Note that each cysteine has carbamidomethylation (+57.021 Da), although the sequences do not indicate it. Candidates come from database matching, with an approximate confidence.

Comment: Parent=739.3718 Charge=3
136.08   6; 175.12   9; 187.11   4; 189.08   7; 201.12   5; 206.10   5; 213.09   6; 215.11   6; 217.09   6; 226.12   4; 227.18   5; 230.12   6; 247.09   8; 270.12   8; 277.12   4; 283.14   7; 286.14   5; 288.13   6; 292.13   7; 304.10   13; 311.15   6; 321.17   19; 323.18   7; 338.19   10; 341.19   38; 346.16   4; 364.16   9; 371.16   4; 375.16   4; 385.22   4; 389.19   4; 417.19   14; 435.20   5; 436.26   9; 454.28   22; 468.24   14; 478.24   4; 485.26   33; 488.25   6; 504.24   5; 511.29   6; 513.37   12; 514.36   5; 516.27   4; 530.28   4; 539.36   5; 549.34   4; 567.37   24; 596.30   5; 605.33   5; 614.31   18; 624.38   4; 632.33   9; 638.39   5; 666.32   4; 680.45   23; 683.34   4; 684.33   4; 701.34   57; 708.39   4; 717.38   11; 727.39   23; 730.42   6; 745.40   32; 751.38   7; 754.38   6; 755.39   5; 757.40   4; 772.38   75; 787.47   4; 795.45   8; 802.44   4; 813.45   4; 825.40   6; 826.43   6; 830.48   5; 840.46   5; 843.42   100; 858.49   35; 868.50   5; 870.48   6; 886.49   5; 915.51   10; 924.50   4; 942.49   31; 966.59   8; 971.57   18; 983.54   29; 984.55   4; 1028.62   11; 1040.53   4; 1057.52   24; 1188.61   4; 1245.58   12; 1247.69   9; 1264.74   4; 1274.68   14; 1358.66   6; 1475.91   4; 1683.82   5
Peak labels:
175.12	y1 +R
338.19	y2 +Y
485.26	y3 +F
614.31	y4 +E
701.34	y5 +S
772.38	y6 +A
843.42	y7 +A
942.49	y8 +V
1057.52	y9 +D
1188.61	y10 +M
1245.58	y11 +G
1358.66	y12 +I
292.13	b3 +AGY
389.19	b4 +P
504.24	b5 +D
632.33	b6 +K
745.40	b7 +I
858.49	b8 +I
971.57	b9 +I
1028.62	b10 +G
1274.68	b12 +MD
321.17	y2-NH3
468.24	y3-NH3
596.30	y4-H2O
683.34	y5-H2O
754.38	y6-H2O
825.40	y7-H2O
924.50	y8-H2O
1040.53	y9-NH3
371.16	b4-H2O
840.46	b8-H2O
717.38	a7
830.48	a8
727.39	b7-H2O or y13-H2O++
136.08	imm(Y)
Plausible peptides: {"AGYPDKIIIGMDVAASEFYR": "99%"}
Formula: C101H154N24O30S
Calculated monoisotopic mass: 2215.0983 Da
Explained intensity: 56%
Bonds covered: 17 of 19
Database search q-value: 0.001
Source protein: Beta-enolase (ENO3, A0A671TZ14)
Residues: 141-160
Residues whose order the peaks leave open: A1-Y3

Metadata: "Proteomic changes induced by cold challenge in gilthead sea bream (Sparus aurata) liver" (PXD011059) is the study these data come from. Sample organism: Sparus aurata. Liver lysed in urea/thiourea/CHAPS buffer with TissueLyser; filter-aided sample preparation (reduction, alkylation, trypsin); nanoLC (NanoAcquity) coupled to Q-TOF Ultima MS/MS; Sequest-HT in Proteome Discoverer; label-free quantification. Sample details: material: liver (pool of three fish); time: t0 (start, 18 °C); medium: experimental feed formulation; setting: recirculating aquaculture system tanks; extract: urea/thiourea/CHAPS protein extract, filter-aided tryptic digest. For digestion, trypsin was used. For these measurements the instrument was Q-Tof Ultima. Expect fragment mass errors of up to 0.5 m/z.